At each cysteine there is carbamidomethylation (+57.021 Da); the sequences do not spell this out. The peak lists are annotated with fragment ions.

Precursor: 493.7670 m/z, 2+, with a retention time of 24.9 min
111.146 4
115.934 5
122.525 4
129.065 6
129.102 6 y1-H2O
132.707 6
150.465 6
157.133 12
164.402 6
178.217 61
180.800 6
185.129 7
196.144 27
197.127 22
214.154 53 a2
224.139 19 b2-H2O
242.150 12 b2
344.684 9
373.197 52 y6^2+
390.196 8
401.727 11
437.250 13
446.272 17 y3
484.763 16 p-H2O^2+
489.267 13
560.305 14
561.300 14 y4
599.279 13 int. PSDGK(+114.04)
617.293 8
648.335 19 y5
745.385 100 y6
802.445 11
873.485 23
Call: QLPSDGK(+114.04)K
Confidence: 0.90
Could also be: QLPSDGKK(+114.04) - 0.10
Molecular formula: C41H71N13O15
Calculated mass: 985.5193 Da
Explained intensity: 53%
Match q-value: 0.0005
Precursor neutral mass: 985.519 Da
Order not shown by the fragments: Q1-L2, G6-K8

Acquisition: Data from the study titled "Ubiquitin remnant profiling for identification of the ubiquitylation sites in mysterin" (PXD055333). This sample is of Homo sapiens origin. Experimental condition: strain: HEK293T; material: cells; genotype: mysterin RING finger and RZ finger mutant (H4014N/H4509A) overexpression; extract: K-ε-GG ubiquitin remnant peptide enrichment. The proteins had been digested by trypsin. Fragmentation by HCD; spectra measured on Orbitrap Fusion Lumos.